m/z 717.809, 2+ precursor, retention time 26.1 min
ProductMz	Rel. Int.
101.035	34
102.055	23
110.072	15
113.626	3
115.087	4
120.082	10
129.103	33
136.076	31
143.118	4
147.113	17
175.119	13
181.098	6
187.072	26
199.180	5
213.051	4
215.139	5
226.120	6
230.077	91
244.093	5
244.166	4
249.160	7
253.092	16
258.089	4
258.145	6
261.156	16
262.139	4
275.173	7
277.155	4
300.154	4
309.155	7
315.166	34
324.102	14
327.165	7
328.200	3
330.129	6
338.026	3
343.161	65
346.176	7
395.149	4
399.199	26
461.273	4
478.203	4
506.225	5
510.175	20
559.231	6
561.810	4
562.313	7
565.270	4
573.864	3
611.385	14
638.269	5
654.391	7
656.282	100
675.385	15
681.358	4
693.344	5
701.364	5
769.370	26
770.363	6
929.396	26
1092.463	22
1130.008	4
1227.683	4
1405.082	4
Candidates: {"[+43.0058]-GELYC[+57.0215]LPC[+57.0215]HDK": 0.99}
Elemental formula: C60H91N17O20S2
Theoretical neutral mass: 1433.6068 Da
Share of listed intensity explained: 71%
Cleavages seen: 10 of 10
Precursor neutral mass: 1433.603 Da
Order not shown by the fragments: none
Peak labels: 101.035 b1; 102.055 immonium E; 110.072 immonium H; 129.103 y1-H2O; 136.076 immonium Y; 147.113 y1; 230.077 b2; 249.160 internal-LY-CO; 253.092 internal-HD; 258.089 internal-PC[+57.0215]; 262.139 y2; 277.155 internal-LY; 315.166 a3; 324.102 internal-YC[+57.0215]; 343.161 b3; 395.149 internal-PC[+57.0215]H; 399.199 y3; 506.225 b4; 510.175 internal-PC[+57.0215]HD; 559.231 y4; 638.269 y5-H2O; 656.282 y5; 769.370 y6; 929.396 y7; 1092.463 y8

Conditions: Biological source: Homo sapiens. Conditions of this sample: material: lung tissue; clinical group: lung squamous cell carcinoma tumor; method: label-free LC-MS/MS, Q Exactive, basic reversed-phase fractionation; fraction: bRPLC fraction 07. Protease: trypsin. Fragmentation | HCD.